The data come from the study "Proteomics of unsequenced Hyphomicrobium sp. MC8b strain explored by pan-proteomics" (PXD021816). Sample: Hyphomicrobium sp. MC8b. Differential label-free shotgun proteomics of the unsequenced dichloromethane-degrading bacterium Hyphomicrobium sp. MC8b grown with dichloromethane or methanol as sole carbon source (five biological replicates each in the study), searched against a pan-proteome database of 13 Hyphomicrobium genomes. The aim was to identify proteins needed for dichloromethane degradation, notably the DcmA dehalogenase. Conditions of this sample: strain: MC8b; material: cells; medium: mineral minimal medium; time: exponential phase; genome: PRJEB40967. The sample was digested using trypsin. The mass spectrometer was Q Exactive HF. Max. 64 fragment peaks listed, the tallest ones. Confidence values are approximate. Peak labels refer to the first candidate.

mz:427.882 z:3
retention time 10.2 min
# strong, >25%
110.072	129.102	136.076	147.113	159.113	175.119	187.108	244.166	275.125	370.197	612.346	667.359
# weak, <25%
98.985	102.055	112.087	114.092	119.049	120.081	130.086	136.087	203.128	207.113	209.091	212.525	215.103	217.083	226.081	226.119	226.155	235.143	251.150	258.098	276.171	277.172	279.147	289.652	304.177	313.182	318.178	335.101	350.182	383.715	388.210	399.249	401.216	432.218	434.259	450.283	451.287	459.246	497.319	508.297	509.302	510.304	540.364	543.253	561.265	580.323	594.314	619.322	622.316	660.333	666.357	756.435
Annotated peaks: 147.113 -> y1+ | 318.178 -> y3+ | 432.218 -> y4+ | 561.265 -> y5+ | 660.333 -> y6+ | 275.125 -> b2+ | 388.210 -> b3+ | 459.246 -> b4+ | 622.316 -> b5+ | 129.102 -> y1-H2O+ | 130.086 -> y1-NH3+ | 543.253 -> y5-H2O+ | 370.197 -> b3-H2O+ | 594.314 -> a5+ | 102.055 -> immonium E | 110.072 -> immonium H | 136.076 -> immonium Y
Candidate peptides: {"HHLAYVENGNK": 0.99}
PTMs: none; Molecular formula: C56H84N18O17; Calculated mass: 1280.6262 Da; Intensity explained: 38%; Bonds covered: 8 of 10; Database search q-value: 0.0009; Observed mass: 1280.624 Da